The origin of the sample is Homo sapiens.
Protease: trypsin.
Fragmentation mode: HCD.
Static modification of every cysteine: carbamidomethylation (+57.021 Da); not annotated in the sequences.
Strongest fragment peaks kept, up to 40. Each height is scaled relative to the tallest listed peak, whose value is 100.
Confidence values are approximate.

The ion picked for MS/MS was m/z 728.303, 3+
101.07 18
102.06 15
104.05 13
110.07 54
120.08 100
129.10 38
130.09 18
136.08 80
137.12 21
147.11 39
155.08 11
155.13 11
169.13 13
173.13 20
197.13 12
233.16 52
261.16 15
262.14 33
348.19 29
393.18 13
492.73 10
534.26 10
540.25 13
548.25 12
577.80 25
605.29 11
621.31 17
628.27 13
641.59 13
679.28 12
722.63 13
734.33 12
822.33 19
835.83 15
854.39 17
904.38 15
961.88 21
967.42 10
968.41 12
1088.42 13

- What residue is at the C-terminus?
  K (lysine).

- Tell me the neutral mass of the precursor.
  The value is 2181.887 Da, the product of (m/z − 1.00728) and 3.

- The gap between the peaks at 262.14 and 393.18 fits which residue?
  The distance between the peaks is 131.04, which fits the residue mass of methionine (M), 131.04.

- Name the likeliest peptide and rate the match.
  FLN[Deamidated]HSTEHQCMQEFMDK
ID confidence: near certain

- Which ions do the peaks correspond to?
  imm. F 120.08; imm. H 110.07; a2 233.16; y1 147.11; y1-H2O 129.10; y2 262.14; a3 348.19; y15²⁺ 961.88; b13²⁺ 822.33; y1-NH3 130.09; imm. Q 101.07; imm. E 102.06; b2 261.16; y13²⁺ 835.83; y3 393.18; y15³⁺ 641.59; parent-NH3³⁺ 722.63; y8 1088.42; imm. M 104.05; y4 540.25; b9²⁺ 548.25; y16³⁺ 679.28; b8 967.42